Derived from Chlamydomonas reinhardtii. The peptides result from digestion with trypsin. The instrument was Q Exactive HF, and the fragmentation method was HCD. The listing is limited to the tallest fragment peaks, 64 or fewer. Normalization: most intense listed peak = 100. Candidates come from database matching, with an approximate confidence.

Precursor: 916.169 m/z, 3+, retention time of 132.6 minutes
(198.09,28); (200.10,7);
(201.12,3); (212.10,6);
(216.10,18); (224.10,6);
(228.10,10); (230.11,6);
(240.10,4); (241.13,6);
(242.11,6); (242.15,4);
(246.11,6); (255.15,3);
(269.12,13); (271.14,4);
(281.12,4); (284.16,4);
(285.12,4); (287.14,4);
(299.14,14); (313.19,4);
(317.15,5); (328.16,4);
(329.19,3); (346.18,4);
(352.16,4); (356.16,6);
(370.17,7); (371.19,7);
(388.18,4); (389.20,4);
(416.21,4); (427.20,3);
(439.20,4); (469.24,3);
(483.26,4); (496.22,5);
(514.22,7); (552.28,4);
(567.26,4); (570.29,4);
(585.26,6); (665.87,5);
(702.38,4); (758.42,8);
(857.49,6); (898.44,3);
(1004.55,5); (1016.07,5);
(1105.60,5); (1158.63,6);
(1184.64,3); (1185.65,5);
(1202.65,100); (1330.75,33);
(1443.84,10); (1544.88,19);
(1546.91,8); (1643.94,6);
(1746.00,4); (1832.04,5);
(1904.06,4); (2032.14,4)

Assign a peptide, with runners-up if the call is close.
AGSASGTAIGAASTVTIKPTFVSAVATGPR [99%]

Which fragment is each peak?
198.09 [b3-H2O] | 200.10 [internal GAA] | 201.12 [internal TV] | 212.10 [internal GTA-H2O] | 216.10 [b3] | 228.10 [internal SAS-H2O] | 230.11 [internal GTA] | 242.15 [internal AIG] | 246.11 [internal SAS] | 255.15 [y2-NH3] | 269.12 [b4-H2O] | 287.14 [b4] | 313.19 [internal AIGA] | 317.15 [internal ASGT] | 328.16 [internal PTF-H2O] | 329.19 [y3] | 346.18 [internal PTF] | 356.16 [b5-H2O] | 371.19 [y8-NH3²⁺] | 389.20 [internal STVT] | 514.22 [b7-H2O] | 585.26 [b8-H2O] | 665.87 [y13²⁺] | 758.42 [y8] | 857.49 [y9] | 1004.55 [y10] | 1016.07 [y21²⁺] | 1105.60 [y11] | 1158.63 [y24²⁺] | 1184.64 [y12-H2O] | 1202.65 [y12] | 1330.75 [y13] | 1443.84 [y14] | 1544.88 [y15] | 1643.94 [y16] | 1832.04 [y18]

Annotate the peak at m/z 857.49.
m/z 857.49 represents y9, namely the last 9 residues (VSAVATGPR), charge 1+.

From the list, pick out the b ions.
b3 and b4.

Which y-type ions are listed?
y3, y8, y9, y10, y11, y12, y13, y14, y15, y16, y18, y21 and y24.

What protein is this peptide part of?
Uncharacterized protein (CHLRE_09g392867v5, A0A2K3DCH9), residues 1878 to 1907 (not unique: other genes encoding it, 1).